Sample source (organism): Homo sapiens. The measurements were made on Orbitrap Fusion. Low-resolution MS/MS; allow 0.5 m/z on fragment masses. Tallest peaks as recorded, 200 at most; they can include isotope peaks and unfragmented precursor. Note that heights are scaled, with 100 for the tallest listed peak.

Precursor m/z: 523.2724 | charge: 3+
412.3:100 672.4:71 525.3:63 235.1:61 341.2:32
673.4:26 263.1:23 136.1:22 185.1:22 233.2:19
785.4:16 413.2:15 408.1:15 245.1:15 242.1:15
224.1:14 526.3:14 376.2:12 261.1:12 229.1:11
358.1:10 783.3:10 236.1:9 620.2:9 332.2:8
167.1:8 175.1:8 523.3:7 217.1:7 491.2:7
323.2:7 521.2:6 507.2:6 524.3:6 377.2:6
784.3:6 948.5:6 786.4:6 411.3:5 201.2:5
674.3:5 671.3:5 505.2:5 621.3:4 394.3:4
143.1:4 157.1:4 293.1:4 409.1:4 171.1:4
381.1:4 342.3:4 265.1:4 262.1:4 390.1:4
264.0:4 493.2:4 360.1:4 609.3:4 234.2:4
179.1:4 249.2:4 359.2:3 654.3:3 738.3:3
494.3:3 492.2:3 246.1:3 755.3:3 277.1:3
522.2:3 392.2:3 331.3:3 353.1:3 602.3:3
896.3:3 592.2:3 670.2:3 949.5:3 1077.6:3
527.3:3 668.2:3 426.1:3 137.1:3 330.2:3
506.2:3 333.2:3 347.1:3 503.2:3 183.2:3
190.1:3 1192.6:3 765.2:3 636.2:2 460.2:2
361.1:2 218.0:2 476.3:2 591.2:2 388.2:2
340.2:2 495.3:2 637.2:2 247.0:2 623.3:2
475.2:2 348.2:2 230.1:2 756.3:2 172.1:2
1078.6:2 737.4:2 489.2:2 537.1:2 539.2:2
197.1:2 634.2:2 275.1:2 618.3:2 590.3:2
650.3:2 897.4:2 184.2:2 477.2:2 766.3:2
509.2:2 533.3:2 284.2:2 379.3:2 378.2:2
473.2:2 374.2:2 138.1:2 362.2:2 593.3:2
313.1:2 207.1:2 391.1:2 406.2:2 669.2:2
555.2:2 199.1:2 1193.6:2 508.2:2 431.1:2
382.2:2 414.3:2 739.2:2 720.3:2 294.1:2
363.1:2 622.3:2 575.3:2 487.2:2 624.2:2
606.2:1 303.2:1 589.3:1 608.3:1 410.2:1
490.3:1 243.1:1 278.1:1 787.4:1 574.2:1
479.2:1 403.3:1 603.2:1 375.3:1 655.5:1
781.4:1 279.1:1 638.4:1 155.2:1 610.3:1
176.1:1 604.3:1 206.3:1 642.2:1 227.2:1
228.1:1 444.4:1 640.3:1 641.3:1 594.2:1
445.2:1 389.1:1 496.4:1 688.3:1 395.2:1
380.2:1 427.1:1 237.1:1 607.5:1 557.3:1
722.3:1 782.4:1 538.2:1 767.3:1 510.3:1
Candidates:
1. DFLDEYIFLAVGR(+10.01) | 99%
Modified residues: a heavy SILAC label on R13
Chemical formula: C68[13C]6H108N12[15N]4O21
Calculated monoisotopic mass: 1566.7958 Da
Explained intensity: 56%
Order not fixed by the main ion series: D1-F2
Annotation: 185.1 y1 +R(+10.01), 242.1 y2 +G, 341.2 y3 +V, 412.3 y4 +A, 525.3 y5 +L, 672.4 y6 +F, 785.4 y7 +I, 948.5 y8 +Y, 1077.6 y9 +E, 1192.6 y10 +D, 263.1 b2 +DF, 376.2 b3 +L, 491.2 b4 +D, 620.2 b5 +E, 783.3 b6 +Y, 896.3 b7 +I, 224.1 y2-H2O, 323.2 y3-H2O, 245.1 b2-H2O, 358.1 b3-H2O, 235.1 a2, 136.1 immonium Y, 359.2 b3-H2O 13C, 413.2 y4 13C, 526.3 y5 13C, 621.3 b5 13C, 673.4 y6 13C, 784.3 b6 13C, 786.4 y7 13C, 897.4 b7 13C, 949.5 y8 13C, 1078.6 y9 13C, 1193.6 y10 13C